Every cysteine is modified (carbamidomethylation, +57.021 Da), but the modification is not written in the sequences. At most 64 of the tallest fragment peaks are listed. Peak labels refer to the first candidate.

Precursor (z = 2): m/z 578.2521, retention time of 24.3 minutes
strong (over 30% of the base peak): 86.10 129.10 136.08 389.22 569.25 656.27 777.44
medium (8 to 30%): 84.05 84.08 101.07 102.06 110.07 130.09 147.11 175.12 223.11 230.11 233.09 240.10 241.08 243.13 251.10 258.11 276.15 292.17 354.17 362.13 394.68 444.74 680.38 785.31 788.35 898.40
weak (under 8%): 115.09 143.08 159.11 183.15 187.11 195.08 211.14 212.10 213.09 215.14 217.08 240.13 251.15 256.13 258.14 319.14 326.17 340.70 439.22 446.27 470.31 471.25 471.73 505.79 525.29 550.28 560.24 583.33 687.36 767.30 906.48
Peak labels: imm(E-H2O) 84.05 | imm(K-NH3) 84.08 | imm(L/I) 86.10 | a1 101.07 | imm(E) 102.06 | y1-H2O 129.10 | y1-NH3 130.09 | imm(Y) 136.08 | y1 147.11 | EL-CO internal 215.14 | a2 230.11 | b2-H2O 240.10 | b2-NH3 241.08 | EL internal 243.13 | b2 258.11 | y2-H2O 258.14 | y2 276.15 | b3-NH3 354.17 | y3 439.22 | parent-H2O(2+) 569.25 | y5 656.27 | y6-H2O 767.30 | y6 785.31 | y7 898.40
Putative peptide: QELEGCYEK
Confidence: 99%
Other candidates: nothing close
Formula: C48H74N12O19S
Theoretical neutral mass: 1154.4914 Da
Precursor mass error: -1.5 ppm
Explained intensity: 55%
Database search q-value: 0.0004
Organism: Homo sapiens
Observed mass: 1154.490 Da
Residues whose order the peaks leave open: Q1-E2, G5-C6

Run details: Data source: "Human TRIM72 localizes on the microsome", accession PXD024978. Species of origin: Homo sapiens. Recorded for this sample: strain: HEK293T; material: TRIM72-bound microvesicle fraction (size exclusion chromatography); genotype: overexpression of 2xStrep-tagged human TRIM72; time: 48 h after transfection; extract: streptactin affinity purification and size exclusion fraction, FASP digest. Digestion of the proteins employed trypsin. Which instrument and fragmentation? Q Exactive and HCD.